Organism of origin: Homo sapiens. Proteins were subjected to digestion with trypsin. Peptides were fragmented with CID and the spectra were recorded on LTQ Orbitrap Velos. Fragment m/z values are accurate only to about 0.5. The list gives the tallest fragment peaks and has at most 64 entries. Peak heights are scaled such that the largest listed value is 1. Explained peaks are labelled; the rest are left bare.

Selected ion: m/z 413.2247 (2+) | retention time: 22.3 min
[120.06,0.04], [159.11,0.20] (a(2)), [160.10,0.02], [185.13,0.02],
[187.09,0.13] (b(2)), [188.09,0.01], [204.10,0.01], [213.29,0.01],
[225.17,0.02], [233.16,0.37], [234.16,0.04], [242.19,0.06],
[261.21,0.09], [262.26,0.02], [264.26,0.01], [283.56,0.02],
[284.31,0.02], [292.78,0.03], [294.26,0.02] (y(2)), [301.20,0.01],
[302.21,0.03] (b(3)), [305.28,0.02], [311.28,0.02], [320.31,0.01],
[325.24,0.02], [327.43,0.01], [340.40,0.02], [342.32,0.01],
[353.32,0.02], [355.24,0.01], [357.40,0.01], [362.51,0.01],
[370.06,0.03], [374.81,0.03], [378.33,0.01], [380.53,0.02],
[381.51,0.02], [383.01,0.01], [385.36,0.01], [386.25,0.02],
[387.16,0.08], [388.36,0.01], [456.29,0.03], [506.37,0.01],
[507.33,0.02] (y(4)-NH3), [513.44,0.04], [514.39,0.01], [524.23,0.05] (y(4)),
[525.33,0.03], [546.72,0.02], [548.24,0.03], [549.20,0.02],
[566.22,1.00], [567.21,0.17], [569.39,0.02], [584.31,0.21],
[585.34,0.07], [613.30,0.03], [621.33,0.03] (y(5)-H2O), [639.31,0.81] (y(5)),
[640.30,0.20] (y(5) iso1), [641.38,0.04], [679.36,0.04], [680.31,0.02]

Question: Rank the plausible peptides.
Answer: SVDETLR[+6.0201] - 95%

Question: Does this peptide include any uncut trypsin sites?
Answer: None.

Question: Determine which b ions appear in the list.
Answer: b2 and b3.

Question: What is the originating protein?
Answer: Peroxiredoxin-1 (PRDX1, Q06830), residues 152 to 158 (not unique: other genes encoding it, 1).